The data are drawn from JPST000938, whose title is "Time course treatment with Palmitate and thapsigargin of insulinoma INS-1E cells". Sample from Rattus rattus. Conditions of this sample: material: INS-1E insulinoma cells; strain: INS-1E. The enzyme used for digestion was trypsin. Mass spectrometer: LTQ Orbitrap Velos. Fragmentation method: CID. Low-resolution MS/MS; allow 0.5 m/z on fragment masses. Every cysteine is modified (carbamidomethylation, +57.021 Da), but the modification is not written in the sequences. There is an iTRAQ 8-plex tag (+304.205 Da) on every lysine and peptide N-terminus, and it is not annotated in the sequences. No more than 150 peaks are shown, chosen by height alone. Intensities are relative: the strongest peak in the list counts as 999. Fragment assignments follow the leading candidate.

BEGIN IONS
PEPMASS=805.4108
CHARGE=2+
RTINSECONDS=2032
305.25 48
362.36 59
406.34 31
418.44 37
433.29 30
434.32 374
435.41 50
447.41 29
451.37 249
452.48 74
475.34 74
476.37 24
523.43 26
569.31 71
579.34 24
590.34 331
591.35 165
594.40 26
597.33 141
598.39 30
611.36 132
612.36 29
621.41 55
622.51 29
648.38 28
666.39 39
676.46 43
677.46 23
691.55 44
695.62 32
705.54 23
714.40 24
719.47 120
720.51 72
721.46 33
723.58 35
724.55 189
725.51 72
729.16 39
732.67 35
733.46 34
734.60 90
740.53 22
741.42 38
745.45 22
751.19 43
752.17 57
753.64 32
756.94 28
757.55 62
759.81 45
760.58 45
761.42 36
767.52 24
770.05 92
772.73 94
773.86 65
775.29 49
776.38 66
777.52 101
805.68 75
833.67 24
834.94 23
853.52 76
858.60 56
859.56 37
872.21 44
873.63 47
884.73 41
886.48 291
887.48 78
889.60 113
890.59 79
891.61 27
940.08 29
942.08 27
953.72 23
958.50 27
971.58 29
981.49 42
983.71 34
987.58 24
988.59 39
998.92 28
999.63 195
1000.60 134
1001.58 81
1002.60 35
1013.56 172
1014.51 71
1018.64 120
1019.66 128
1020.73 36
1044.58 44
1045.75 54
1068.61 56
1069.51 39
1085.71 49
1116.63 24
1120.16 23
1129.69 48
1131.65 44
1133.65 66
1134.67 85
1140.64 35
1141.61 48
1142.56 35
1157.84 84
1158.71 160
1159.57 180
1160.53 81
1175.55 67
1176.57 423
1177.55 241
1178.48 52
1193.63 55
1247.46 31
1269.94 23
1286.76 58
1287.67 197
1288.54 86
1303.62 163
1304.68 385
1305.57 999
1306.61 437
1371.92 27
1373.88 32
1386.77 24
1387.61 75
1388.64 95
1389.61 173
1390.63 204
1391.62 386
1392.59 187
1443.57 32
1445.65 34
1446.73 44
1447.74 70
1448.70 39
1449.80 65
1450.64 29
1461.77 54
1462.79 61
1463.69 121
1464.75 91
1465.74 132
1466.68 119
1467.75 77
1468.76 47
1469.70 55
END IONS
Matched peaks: 451.37 -> y1 +K | 611.36 -> y2 +C | 724.55 -> y3 +L | 853.52 -> y4 +E | 1013.56 -> y5 +C | 1176.57 -> y6 +Y | 434.32 -> b1 +E | 597.33 -> b2 +Y | 886.48 -> b4 +CE | 999.63 -> b5 +L | 1159.57 -> b6 +C | 594.40 -> y2-NH3 | 579.34 -> b2-H2O | 981.49 -> b5-H2O | 1141.61 -> b6-H2O | 406.34 -> a1 | 569.31 -> a2 | 435.41 -> b1 isotope | 452.48 -> y1 isotope | 598.39 -> b2 isotope | 612.36 -> y2 isotope | 725.51 -> y3 isotope | 887.48 -> b4 isotope | 1000.60 -> b5 isotope | 1014.51 -> y5 isotope | 1142.56 -> b6-H2O isotope | 1160.53 -> b6 isotope | 1177.55 -> y6 isotope
Candidate: EYCELCK - almost certain
Mods: only the fixed ones; Calculated monoisotopic mass: 1608.8101 Da; Mass error: -1.9 ppm; Bonds covered: 6 of 6; Order taken from the database: none